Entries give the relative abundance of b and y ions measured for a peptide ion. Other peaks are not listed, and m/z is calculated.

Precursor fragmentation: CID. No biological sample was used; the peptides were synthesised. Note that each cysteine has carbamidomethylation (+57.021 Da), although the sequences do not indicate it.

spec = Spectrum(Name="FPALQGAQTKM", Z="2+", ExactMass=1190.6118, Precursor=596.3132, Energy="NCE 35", ms2=[(245.128, 121, "b2"), (278.153, 92, "y2"), (289.652, 1, "y5^2"), (316.166, 191, "b3"), (318.163, 31, "y6^2"), (379.201, 130, "y3"), (382.192, 32, "y7^2"), (429.250, 237, "b4"), (474.253, 37, "y9^2"), (507.260, 210, "y4"), (521.788, 138, "b10^2"), (522.779, 1000, "y10^2"), (557.308, 250, "b5"), (578.297, 534, "y5"), (614.330, 56, "b6"), (635.318, 431, "y6"), (685.367, 89, "b7"), (763.377, 373, "y7"), (813.425, 267, "b8"), (876.461, 229, "y8"), (914.473, 345, "b9"), (947.498, 337, "y9"), (1042.568, 88, "b10"), (1044.551, 72, "y10")])

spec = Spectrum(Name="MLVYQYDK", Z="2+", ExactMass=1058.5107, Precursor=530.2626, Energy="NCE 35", ms2=[(245.132, 313, "b2"), (262.140, 12, "y2"), (344.200, 150, "b3"), (408.200, 29, "y6^2"), (425.203, 34, "y3"), (464.742, 8, "y7^2"), (507.264, 24, "b4"), (553.262, 62, "y4"), (635.322, 17, "b5"), (716.325, 530, "y5"), (798.385, 15, "b6"), (815.393, 1000, "y6"), (913.412, 34, "b7"), (928.477, 105, "y7")])

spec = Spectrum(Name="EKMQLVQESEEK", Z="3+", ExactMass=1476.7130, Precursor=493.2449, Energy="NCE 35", ms2=[(147.113, 9, "y1"), (195.096, 3, "b3^2"), (203.103, 2, "y3^2"), (246.619, 10, "y4^2"), (258.145, 50, "b2"), (259.126, 11, "b4^2"), (276.155, 69, "y2"), (311.140, 32, "y5^2"), (315.668, 10, "b5^2"), (365.202, 192, "b6^2"), (375.169, 345, "y6^2"), (405.198, 33, "y3"), (424.703, 178, "y7^2"), (429.231, 66, "b7^2"), (481.245, 187, "y8^2"), (493.752, 1, "b8^2"), (517.244, 11, "b4"), (537.268, 14, "b9^2"), (545.275, 26, "y9^2"), (601.790, 38, "b10^2"), (610.795, 80, "y10^2"), (621.273, 362, "y5"), (630.328, 59, "b5"), (666.311, 24, "b11^2"), (674.842, 15, "y11^2"), (729.396, 50, "b6"), (749.331, 1000, "y6"), (848.400, 44, "y7"), (857.455, 11, "b7"), (961.484, 4, "y8"), (986.498, 1, "b8"), (1073.530, 1, "b9")])

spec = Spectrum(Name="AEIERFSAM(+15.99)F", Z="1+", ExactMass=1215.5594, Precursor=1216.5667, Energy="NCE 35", ms2=[(443.214, 22, "b4"), (471.191, 7, "y4"), (599.315, 258, "b5"), (618.259, 34, "y5"), (746.383, 104, "b6"), (774.360, 475, "y6"), (833.415, 78, "b7"), (903.403, 33, "y7"), (904.452, 175, "b8"), (1016.487, 1000, "y8"), (1051.488, 418, "b9"), (1145.530, 17, "y9")])

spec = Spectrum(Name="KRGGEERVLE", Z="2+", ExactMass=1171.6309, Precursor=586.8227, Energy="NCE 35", ms2=[(261.145, 377, "y2"), (285.203, 27, "b2"), (323.182, 51, "y5^2"), (329.169, 40, "b6^2"), (342.225, 92, "b3"), (360.213, 26, "y3"), (399.246, 41, "b4"), (407.220, 42, "b7^2"), (416.214, 18, "y7^2"), (513.296, 1000, "b9^2"), (516.314, 90, "y4"), (528.289, 83, "b5"), (645.357, 30, "y5"), (774.399, 22, "y6"), (813.433, 25, "b7"), (831.421, 29, "y7"), (888.442, 25, "y8"), (912.501, 710, "b8"), (1025.585, 683, "b9"), (1044.543, 60, "y9")])

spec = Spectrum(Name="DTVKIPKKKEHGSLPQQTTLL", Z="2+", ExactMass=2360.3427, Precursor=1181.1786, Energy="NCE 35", ms2=[(346.234, 1, "y3"), (444.245, 87, "b4"), (447.281, 1, "y4"), (557.329, 462, "b5"), (575.340, 19, "y5"), (584.358, 3, "b10^2"), (654.382, 10, "b6"), (662.349, 3, "y12^2"), (681.399, 6, "b12^2"), (703.398, 9, "y6"), (724.915, 8, "b13^2"), (726.396, 3, "y13^2"), (781.457, 16, "b14^2"), (782.477, 79, "b7"), (790.444, 7, "y14^2"), (800.451, 400, "y7"), (829.983, 20, "b15^2"), (854.491, 3, "y15^2"), (894.012, 109, "b16^2"), (903.018, 136, "y16^2"), (910.572, 85, "b8"), (913.535, 85, "y8"), (958.042, 277, "b17^2"), (959.560, 116, "y17^2"), (1000.567, 31, "y9"), (1008.565, 146, "b18^2"), (1023.607, 143, "y18^2"), (1038.667, 105, "b9"), (1059.089, 247, "b19^2"), (1073.141, 73, "y19^2"), (1115.631, 774, "b20^2"), (1123.665, 954, "y20^2"), (1167.710, 92, "b10"), (1194.648, 170, "y11"), (1304.769, 270, "b11"), (1323.690, 88, "y12"), (1361.790, 71, "b12"), (1448.822, 110, "b13"), (1451.785, 185, "y13"), (1561.906, 853, "b14"), (1579.880, 130, "y14"), (1658.959, 19, "b15"), (1707.975, 28, "y15"), (1787.017, 194, "b16"), (1805.028, 1000, "y16"), (1915.076, 7, "b17"), (1918.112, 84, "y17")])

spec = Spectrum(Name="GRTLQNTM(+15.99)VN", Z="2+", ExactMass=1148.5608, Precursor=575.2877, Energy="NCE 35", ms2=[(214.130, 28, "b2"), (232.129, 174, "y2"), (315.178, 13, "b3"), (379.165, 105, "y3"), (386.209, 1, "b7^2"), (428.262, 120, "b4"), (459.727, 191, "b8^2"), (480.212, 99, "y4"), (509.261, 1000, "b9^2"), (556.320, 293, "b5"), (594.255, 128, "y5"), (670.363, 156, "b6"), (722.314, 80, "y6"), (771.411, 155, "b7"), (835.398, 10, "y7"), (918.446, 463, "b8"), (936.445, 35, "y8"), (1017.515, 323, "b9")])

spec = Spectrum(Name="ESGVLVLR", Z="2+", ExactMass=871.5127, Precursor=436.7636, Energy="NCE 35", ms2=[(175.119, 88, "y1"), (217.082, 17, "b2"), (250.681, 1, "y4^2"), (274.103, 4, "b3"), (288.203, 893, "y2"), (300.216, 6, "y5^2"), (328.726, 57, "y6^2"), (372.242, 2, "y7^2"), (373.172, 62, "b4"), (387.271, 477, "y3"), (486.256, 32, "b5"), (500.355, 1000, "y4"), (585.324, 16, "b6"), (599.424, 8, "y5"), (656.445, 62, "y6"), (698.408, 10, "b7"), (743.477, 4, "y7")])

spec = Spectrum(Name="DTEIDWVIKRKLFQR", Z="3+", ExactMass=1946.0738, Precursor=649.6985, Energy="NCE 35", ms2=[(217.082, 31, "b2"), (282.169, 7, "y4^2"), (303.178, 4, "y2"), (346.124, 78, "b3"), (346.216, 78, "y5^2"), (424.267, 60, "y6^2"), (450.246, 28, "y3"), (459.209, 92, "b4"), (488.314, 51, "y7^2"), (544.856, 146, "y8^2"), (550.785, 3, "b9^2"), (563.330, 41, "y4"), (574.235, 46, "b5"), (594.390, 168, "y9^2"), (628.835, 28, "b10^2"), (687.430, 763, "y10^2"), (691.425, 47, "y5"), (692.883, 49, "b11^2"), (744.944, 1000, "y11^2"), (749.425, 34, "b12^2"), (760.315, 19, "b6"), (801.486, 875, "y12^2"), (822.959, 18, "b13^2"), (847.526, 3, "y6"), (859.383, 18, "b7"), (866.007, 918, "y13^2"), (886.988, 53, "b14^2"), (916.531, 14, "y14^2"), (972.467, 5, "b8"), (1088.705, 1, "y8")])

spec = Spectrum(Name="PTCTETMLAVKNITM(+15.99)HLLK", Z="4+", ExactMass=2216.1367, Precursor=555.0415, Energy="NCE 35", ms2=[(187.144, 30, "y3^2"), (199.108, 101, "b2"), (253.479, 14, "y6^3"), (260.197, 34, "y2"), (291.174, 5, "y7^3"), (329.188, 144, "y8^3"), (329.191, 144, "y5^2"), (359.138, 38, "b3"), (371.886, 16, "y9^3"), (373.281, 69, "y3"), (379.715, 24, "y6^2"), (404.909, 65, "y10^3"), (428.588, 84, "y11^3"), (436.257, 38, "y7^2"), (460.186, 78, "b4"), (466.283, 268, "y12^3"), (493.279, 138, "y8^2"), (510.340, 215, "y4"), (586.660, 44, "y15^3"), (589.229, 105, "b5"), (606.860, 210, "y10^2"), (615.628, 54, "b16^3"), (616.804, 45, "b11^2"), (620.342, 64, "y16^3"), (642.379, 1000, "y11^2"), (653.323, 123, "b17^3"), (657.375, 121, "y5"), (673.686, 244, "y17^3"), (673.826, 244, "b12^2"), (690.276, 258, "b6"), (698.921, 759, "y12^2"), (707.369, 127, "y18^3"), (730.368, 44, "b13^2"), (758.423, 109, "y6"), (764.441, 182, "y13^2"), (780.892, 33, "b14^2"), (814.965, 64, "y14^2"), (821.317, 190, "b7"), (854.409, 33, "b15^2"), (871.507, 26, "y7"), (879.486, 32, "y15^2"), (922.939, 38, "b16^2"), (930.010, 17, "y16^2"), (934.401, 40, "b8"), (979.481, 6, "b17^2"), (985.550, 31, "y8"), (1005.438, 11, "b9"), (1104.506, 14, "b10"), (1113.645, 3, "y9"), (1232.601, 2, "b11"), (1346.644, 1, "b12")])

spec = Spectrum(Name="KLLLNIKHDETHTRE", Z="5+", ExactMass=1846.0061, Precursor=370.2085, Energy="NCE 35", ms2=[(148.060, 17, "y1"), (178.139, 1, "b3^2"), (181.428, 4, "y4^3"), (203.108, 44, "y3^2"), (215.110, 2, "y5^3"), (234.681, 6, "b4^2"), (242.186, 51, "b2"), (258.124, 13, "y6^3"), (271.638, 38, "y4^2"), (275.197, 6, "b7^3"), (291.702, 20, "b5^2"), (296.467, 97, "y7^3"), (304.162, 39, "y2"), (320.883, 94, "b8^3"), (322.162, 168, "y5^2"), (342.153, 92, "y8^3"), (355.270, 217, "b3"), (359.226, 82, "b9^3"), (384.851, 174, "y9^3"), (386.683, 75, "y6^2"), (402.240, 410, "b10^3"), (405.209, 157, "y3"), (422.546, 494, "y10^3"), (435.922, 17, "b11^3"), (444.196, 308, "y7^2"), (460.560, 976, "y11^3"), (468.354, 69, "b4"), (480.821, 48, "b8^2"), (481.609, 55, "b12^3"), (498.255, 1000, "y12^3"), (512.726, 265, "y8^2"), (515.291, 165, "b13^3"), (535.950, 237, "y13^3"), (538.335, 9, "b9^2"), (542.268, 21, "y4"), (567.325, 4, "b14^3"), (573.644, 4, "y14^3"), (576.773, 70, "y9^2"), (582.397, 15, "b5"), (633.315, 71, "y10^2"), (643.316, 12, "y5"), (653.380, 3, "b11^2"), (690.337, 16, "y11^2"), (695.481, 7, "b6"), (772.358, 5, "y6"), (772.433, 5, "b13^2"), (823.576, 1, "b7"), (850.484, 2, "b14^2"), (887.385, 1, "y7")])

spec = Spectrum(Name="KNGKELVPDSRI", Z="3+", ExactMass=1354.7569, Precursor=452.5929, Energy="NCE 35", ms2=[(132.102, 3, "y1"), (188.121, 1, "y3^2"), (243.145, 24, "b2"), (279.156, 5, "b5^2"), (288.203, 3, "y2"), (294.161, 624, "y5^2"), (300.167, 19, "b3"), (335.698, 34, "b6^2"), (343.695, 37, "y6^2"), (375.235, 240, "y3"), (385.232, 367, "b7^2"), (400.237, 16, "y7^2"), (428.262, 42, "b4"), (433.758, 17, "b8^2"), (490.262, 89, "y4"), (491.272, 85, "b9^2"), (534.788, 3, "b10^2"), (557.304, 68, "b5"), (557.317, 68, "y10^2"), (587.315, 1000, "y5"), (614.338, 341, "y11^2"), (670.388, 38, "b6"), (686.383, 27, "y6"), (769.457, 208, "b7"), (799.467, 7, "y7"), (928.510, 6, "y8"), (981.536, 1, "b9")])

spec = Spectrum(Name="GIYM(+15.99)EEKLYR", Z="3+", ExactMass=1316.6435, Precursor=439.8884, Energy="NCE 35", ms2=[(171.113, 51, "b2"), (175.119, 3, "y1"), (226.137, 1, "y3^2"), (290.184, 5, "y4^2"), (334.176, 4, "b3"), (338.182, 6, "y2"), (354.706, 12, "y5^2"), (419.227, 11, "y6^2"), (451.266, 6, "y3"), (481.212, 2, "b4"), (490.742, 2, "b8^2"), (492.745, 28, "y7^2"), (572.273, 1, "b9^2"), (574.276, 1000, "y8^2"), (579.361, 2, "y4"), (610.254, 3, "b5"), (708.404, 1, "y5"), (739.297, 3, "b6"), (837.446, 1, "y6"), (867.392, 1, "b7"), (980.476, 1, "b8")])